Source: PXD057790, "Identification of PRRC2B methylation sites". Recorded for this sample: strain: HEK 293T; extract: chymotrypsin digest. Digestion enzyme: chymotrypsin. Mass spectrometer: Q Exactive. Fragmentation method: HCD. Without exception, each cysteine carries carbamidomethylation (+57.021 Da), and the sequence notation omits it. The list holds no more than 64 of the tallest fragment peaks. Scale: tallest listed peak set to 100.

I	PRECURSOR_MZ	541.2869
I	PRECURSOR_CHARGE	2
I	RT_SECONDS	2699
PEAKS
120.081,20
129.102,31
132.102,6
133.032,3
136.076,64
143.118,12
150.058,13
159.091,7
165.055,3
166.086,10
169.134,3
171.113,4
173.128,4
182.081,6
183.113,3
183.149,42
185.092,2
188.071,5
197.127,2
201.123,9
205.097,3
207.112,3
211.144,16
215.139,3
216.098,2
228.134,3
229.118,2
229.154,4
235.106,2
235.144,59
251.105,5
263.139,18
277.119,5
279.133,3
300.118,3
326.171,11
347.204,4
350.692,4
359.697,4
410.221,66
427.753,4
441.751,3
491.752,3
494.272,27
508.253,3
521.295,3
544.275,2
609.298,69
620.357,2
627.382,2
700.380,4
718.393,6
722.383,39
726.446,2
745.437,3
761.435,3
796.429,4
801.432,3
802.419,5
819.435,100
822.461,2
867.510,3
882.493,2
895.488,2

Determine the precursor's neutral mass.
The expression (m/z − 1.00728) × 2 evaluates to 1080.559 Da.

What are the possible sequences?
VYPLDFART (confidence 99%)

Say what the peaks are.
{"F immonium": 120.08, "Y immonium": 136.08, "internal PL-28": 183.15, "internal LD-28": 201.12, "internal PL": 211.14, "internal LD": 229.12, "a2": 235.14, "b2": 263.14, "internal PLD": 326.17, "y3": 347.20, "y7^2": 410.22, "y8^2": 491.75, "y4": 494.27, "internal PLDFA": 544.28, "y5": 609.30, "internal PLDFAR": 700.38, "y6": 722.38, "y7-18": 801.43, "y7": 819.44}

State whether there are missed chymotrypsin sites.
It contains 2, located after L4 and F6.

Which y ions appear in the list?
y3, y4, y5, y6, y7 and y8.

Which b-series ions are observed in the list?
b2.